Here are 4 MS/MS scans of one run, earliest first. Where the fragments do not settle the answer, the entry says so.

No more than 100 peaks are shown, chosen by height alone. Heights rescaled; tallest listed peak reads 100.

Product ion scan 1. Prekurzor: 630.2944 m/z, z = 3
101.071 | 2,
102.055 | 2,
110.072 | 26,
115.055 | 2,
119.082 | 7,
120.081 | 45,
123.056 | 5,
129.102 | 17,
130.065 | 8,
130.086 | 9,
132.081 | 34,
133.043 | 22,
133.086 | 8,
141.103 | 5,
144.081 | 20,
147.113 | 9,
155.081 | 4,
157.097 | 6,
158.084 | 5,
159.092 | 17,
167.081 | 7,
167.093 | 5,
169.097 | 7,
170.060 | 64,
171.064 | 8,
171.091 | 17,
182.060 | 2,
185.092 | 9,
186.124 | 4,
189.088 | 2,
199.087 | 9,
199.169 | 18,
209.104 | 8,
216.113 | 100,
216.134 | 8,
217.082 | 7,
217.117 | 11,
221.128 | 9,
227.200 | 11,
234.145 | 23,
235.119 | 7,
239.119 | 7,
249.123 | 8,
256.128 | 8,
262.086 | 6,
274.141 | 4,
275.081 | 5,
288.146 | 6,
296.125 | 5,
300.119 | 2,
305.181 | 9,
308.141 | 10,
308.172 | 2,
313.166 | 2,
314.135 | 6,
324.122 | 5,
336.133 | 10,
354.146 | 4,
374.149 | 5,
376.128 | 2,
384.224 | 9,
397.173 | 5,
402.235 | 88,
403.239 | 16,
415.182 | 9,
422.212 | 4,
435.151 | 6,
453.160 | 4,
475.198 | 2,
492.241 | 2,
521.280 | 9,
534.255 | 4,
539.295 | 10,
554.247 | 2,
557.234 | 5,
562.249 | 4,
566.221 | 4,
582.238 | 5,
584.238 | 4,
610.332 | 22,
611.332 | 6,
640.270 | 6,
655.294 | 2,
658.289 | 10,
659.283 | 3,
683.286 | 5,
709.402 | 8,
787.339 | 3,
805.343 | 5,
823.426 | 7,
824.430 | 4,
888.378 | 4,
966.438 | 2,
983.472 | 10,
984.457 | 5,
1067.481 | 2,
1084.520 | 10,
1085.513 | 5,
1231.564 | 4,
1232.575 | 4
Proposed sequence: [+57.0215]-WPSETFTC[+57.0215]NVAHPASK (50%); alternatively WPSE[+57.0215]TFTC[+57.0215]NVAHPASK (25%)
These differ only in where the modification sits.
Explained peaks under the best match: imm. E 102.055, imm. H 110.072, imm. F 120.081, y1-H2O 129.102, y1-NH3 130.086, imm. C(cam) 133.043, int. PA-CO 141.103, y1 147.113, int. PS-CO 157.097, imm. W 159.092, int. PS-H2O 167.081, int. PA 169.097, int. PS 185.092, int. SE-CO 189.088, int. AH 209.104, a1 216.113, y2-H2O 216.134, int. SE 217.082, a1+i 217.117, int. TF-CO 221.128, y2 234.145, int. HP 235.119, int. TF 249.123, int. PAS 256.128, int. TC[+57.0215] 262.086, int. C[+57.0215]N 275.081, int. PSE-H2O 296.125, y3 305.181, int. VAH 308.172, a2 313.166, int. PSE 314.135, int. C[+57.0215]NV 374.149, int. TC[+57.0215]N 376.128, y4-H2O 384.224, y4 402.235, y4+i 403.239, int. PSET 415.182, int. NVAH 422.212, int. TC[+57.0215]NV 475.198, y9^2 492.241, y5-H2O 521.280, y10-NH3^2 534.255, y5 539.295, b4 557.234, int. PSETF 562.249, y6 610.332, y6+i 611.332, b5-H2O 640.270, b5 658.289, y7 709.402, b6-H2O 787.339, b6 805.343, y9-NH3 966.438, y9 983.472, y10 1084.520

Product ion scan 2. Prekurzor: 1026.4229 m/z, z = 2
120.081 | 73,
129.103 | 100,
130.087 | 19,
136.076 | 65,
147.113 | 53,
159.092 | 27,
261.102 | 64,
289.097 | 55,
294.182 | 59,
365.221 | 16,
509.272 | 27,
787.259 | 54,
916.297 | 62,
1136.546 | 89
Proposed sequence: [+57.0215]-C[+57.0215]AC[+57.0215]SNHEPYFGYSGAFK (35%)
Explained peaks: imm. F 120.081, y1-H2O 129.103, y1-NH3 130.087, imm. Y 136.076, y1 147.113, a2 261.102, b2 289.097, y2 294.182, y3 365.221, y5 509.272, b6 787.259, b7 916.297, y10 1136.546

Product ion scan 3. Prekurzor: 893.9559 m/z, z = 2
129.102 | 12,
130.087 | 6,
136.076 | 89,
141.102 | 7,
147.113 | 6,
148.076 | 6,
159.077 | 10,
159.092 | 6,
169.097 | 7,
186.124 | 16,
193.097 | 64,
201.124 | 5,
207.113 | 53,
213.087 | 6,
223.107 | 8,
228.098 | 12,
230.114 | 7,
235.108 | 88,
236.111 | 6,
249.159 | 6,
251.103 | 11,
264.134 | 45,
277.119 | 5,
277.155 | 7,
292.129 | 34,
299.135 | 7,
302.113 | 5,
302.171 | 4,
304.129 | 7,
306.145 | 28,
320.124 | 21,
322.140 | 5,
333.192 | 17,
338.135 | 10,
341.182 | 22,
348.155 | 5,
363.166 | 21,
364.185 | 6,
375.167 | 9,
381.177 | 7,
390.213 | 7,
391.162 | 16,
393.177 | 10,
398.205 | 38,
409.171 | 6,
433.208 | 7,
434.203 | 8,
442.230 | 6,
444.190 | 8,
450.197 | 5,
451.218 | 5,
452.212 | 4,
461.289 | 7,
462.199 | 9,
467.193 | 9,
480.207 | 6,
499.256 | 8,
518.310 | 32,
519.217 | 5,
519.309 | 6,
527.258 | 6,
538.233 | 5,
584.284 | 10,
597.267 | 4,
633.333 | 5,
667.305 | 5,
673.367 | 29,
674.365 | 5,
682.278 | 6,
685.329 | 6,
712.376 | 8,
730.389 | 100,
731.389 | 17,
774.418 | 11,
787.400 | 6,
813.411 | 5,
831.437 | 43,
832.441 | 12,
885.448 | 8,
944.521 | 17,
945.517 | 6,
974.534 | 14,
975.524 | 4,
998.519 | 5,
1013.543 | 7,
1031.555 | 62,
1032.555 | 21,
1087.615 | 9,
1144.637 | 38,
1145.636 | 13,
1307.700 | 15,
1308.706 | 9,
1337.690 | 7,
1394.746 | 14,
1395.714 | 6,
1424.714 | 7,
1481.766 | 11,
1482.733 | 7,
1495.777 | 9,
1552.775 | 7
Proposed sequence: YAASSYLSLTPDK[+57.0215]WK (55%); alternatively YAASSYLSLTPD[+57.0215]KWK (20%)
These differ only in where the modification sits.
Explained peaks under the best match: y1-H2O 129.102, y1-NH3 130.087, imm. Y 136.076, y1 147.113, int. AS 159.077, imm. W 159.092, int. LS 201.124, a2 207.113, int. PD 213.087, int. SY-CO 223.107, int. AAS 230.114, b2 235.108, b2+i 236.111, int. YL-CO 249.159, int. SY 251.103, int. YL 277.155, int. SLT 302.171, b3 306.145, int. SSY-H2O 320.124, y2 333.192, int. SSY 338.135, int. SYL 364.185, b4-H2O 375.167, b4 393.177, int. PDK[+57.0215] 398.205, int. ASSY 409.171, int. SSYL 451.218, a5 452.212, b5-H2O 462.199, b5 480.207, y3 518.310, y3+i 519.309, int. PDK[+57.0215]W 584.284, y4 633.333, y5-H2O 712.376, y5 730.389, y5+i 731.389, y6 831.437, y6+i 832.441, prec-NH3^2 885.448, y7 944.521, y7+i 945.517, y8-H2O 1013.543, y8 1031.555, y8+i 1032.555, y9 1144.637, y9+i 1145.636, y10 1307.700, y10+i 1308.706, y12 1481.766

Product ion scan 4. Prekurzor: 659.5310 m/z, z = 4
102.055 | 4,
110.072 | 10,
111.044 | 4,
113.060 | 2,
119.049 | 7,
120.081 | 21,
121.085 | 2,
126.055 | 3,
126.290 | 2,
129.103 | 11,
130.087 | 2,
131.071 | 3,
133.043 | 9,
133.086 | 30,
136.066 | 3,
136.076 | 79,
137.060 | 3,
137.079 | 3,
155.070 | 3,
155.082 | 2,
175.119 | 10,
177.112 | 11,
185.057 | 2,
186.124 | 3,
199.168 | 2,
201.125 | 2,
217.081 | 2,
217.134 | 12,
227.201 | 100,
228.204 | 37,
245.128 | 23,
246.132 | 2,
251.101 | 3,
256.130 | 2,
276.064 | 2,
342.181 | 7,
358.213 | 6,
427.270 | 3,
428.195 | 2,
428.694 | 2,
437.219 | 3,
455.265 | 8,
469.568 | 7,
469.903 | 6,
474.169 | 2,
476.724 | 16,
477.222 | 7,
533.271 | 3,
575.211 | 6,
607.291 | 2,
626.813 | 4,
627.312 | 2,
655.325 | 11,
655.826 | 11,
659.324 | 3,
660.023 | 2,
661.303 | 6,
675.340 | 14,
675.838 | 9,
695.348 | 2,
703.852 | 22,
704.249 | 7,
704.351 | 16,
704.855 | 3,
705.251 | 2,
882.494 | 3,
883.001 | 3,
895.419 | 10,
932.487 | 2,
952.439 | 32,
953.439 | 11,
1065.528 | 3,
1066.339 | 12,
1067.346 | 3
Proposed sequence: TPTC[+57.0215]DESC[+57.0215]DYPPFLPH[+57.0215]GYHER (50%); alternatively TPTC[+57.0215]DESC[+57.0215]DYPPFLPHGYH[+57.0215]ER (15%); alternatively TPTC[+57.0215]DESC[+57.0215]DYPPFLPHGYHE[+57.0215]R (5%)
These differ only in where the modification sits.
Explained peaks under the best match: imm. E 102.055, imm. H 110.072, imm. F 120.081, imm. F+i 121.085, imm. C(cam) 133.043, imm. Y 136.076, imm. Y+i 137.079, y1 175.119, int. ES 217.081, int. PF-CO 217.134, int. PF 245.128, int. PF+i 246.132, int. C[+57.0215]D 276.064, int. PPF 342.181, int. PFL 358.213, y6^2 428.195, y6^2+i 428.694, y10^3 437.219, int. PPFL 455.265, y11^3 469.568, y11^3+i 469.903, y7^2 476.724, y7^2+i 477.222, y8^2 533.271, b5 575.211, y10^2 655.325, y10^2+i 655.826, y5 661.303, y11-NH3^2 695.348, y11^2 703.852, b6 704.249, y11^2+i 704.351, y11^2+2i 704.855, b6+i 705.251, y7 952.439, y7+i 953.439, y8 1065.528, b9 1066.339, b9+i 1067.346

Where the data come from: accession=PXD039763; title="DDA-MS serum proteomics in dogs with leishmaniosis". organism=Canis lupus familiaris. Serum from healthy and Leishmania-infected dogs was pooled and processed by enrichment and fractionation to build a DDA spectral library for later SWATH-MS. Sample conditions: material: serum; extract: SCX elution 100 mM NH4HCO3. The digestion used trypsin. Spectra from Q Exactive.